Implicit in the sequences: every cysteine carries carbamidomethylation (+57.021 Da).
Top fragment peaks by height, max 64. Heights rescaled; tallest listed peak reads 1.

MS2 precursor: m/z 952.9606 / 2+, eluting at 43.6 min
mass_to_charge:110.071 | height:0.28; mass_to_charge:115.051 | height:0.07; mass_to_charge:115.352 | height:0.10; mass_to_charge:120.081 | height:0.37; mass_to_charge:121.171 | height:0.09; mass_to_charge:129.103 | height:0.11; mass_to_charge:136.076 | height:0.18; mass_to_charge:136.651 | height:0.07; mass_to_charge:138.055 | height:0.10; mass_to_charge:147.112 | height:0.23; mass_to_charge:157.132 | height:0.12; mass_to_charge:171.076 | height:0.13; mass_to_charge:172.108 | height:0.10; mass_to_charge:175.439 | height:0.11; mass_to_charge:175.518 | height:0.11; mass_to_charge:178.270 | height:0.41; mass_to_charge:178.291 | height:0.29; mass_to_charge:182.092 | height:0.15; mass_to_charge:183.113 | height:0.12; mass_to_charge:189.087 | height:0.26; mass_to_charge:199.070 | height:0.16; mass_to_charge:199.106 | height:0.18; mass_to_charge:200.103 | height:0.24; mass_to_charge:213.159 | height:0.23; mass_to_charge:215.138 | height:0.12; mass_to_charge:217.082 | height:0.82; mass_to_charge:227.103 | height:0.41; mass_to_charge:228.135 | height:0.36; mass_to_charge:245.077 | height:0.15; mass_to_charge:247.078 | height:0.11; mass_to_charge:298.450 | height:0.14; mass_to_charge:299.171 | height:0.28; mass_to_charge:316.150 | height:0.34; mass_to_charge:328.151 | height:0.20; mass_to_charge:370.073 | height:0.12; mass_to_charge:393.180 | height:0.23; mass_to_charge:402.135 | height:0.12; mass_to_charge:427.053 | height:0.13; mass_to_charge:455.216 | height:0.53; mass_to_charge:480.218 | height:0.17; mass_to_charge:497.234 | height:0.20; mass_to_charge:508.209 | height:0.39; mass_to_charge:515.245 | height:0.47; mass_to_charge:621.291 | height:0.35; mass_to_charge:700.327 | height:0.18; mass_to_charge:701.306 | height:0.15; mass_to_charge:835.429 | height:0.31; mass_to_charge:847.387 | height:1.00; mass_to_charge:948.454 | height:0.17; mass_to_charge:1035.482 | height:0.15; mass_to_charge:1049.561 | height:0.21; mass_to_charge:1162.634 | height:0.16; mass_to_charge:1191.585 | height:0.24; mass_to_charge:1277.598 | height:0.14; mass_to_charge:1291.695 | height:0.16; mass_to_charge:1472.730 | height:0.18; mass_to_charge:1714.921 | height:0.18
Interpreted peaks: y1+ +K = 147.112, y3+ +MD = 393.180, y4+ +D = 508.209, y5+ +L = 621.291, y7+ +PE = 847.387, y11+ = 1277.598, b2+ +SE = 217.082, b3+ +V = 316.150, b5+ +QA = 515.245, y1-H2O+ = 129.103, b2-H2O+ = 199.070, b5-H2O+ = 497.234, a2+ = 189.087, int(VQA) = 299.171, int(TPE) = 328.151, int(PELD) = 455.216
Interpretation: SEVQAIIESTPELDMDK
Probability correct: 99%
Lower-ranked matches: none in contention
Chemical formula: C80H133N19O32S
Monoisotopic mass: 1903.9085 Da
Cleavages seen: 9 of 16
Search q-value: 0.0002
Protein match: C-Jun-amino-terminal kinase-interacting protein 4 (SPAG9, O60271)
Position in protein: 339-355
Precursor neutral mass: 1903.907 Da
Order taken from the database: S1-E2, Q4-A5, I7-T10, P11-E12, M15-D16

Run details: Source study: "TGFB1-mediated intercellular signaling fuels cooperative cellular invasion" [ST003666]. The sample comes from Homo sapiens. The sample: material: conditioned medium; strain: leader subpopulation. Proteolytic enzyme: trypsin. Setup: Thermo Orbitrap Fusion Lumos Tribrid, HCD.